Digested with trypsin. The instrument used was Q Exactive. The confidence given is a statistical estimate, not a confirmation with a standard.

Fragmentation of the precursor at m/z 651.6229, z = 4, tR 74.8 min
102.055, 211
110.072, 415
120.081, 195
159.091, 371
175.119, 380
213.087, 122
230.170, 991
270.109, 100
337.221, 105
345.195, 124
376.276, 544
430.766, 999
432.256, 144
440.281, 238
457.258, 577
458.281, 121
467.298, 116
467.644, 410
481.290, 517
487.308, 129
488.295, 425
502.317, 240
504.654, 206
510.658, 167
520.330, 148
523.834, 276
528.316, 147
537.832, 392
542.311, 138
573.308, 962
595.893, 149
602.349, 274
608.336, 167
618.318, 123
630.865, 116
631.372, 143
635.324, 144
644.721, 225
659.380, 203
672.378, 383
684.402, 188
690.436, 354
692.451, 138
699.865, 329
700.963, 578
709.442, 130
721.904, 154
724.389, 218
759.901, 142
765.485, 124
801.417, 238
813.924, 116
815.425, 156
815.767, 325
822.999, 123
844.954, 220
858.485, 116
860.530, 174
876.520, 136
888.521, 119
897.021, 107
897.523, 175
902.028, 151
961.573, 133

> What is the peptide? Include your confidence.
#1 [TMT6plex]-DLDVEGTDEPIFGK[TMT6plex]K[TMT6plex]PR: 0.99

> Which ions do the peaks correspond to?
102.055 imm E | 120.081 imm F | 175.119 y1 | 230.170 intact tag | 345.195 b1 | 458.281 b2 | 467.644 y8³⁺ | 510.658 y9³⁺ | 573.308 b3 | 595.893 y6²⁺ | 672.378 b4 | 692.451 y8-NH3²⁺ | 700.963 y8²⁺ | 765.485 y9²⁺ | 801.417 b5 | 822.999 y10²⁺ | 902.028 y12²⁺

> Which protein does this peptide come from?
Exosome RNA helicase MTR4 (Mtrex, Q9CZU3), residues 63 to 79 (other genes whose proteins hold it: 1).

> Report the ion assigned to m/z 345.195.
Identity of m/z 345.195: b1 - the first residue (D), charge 1+.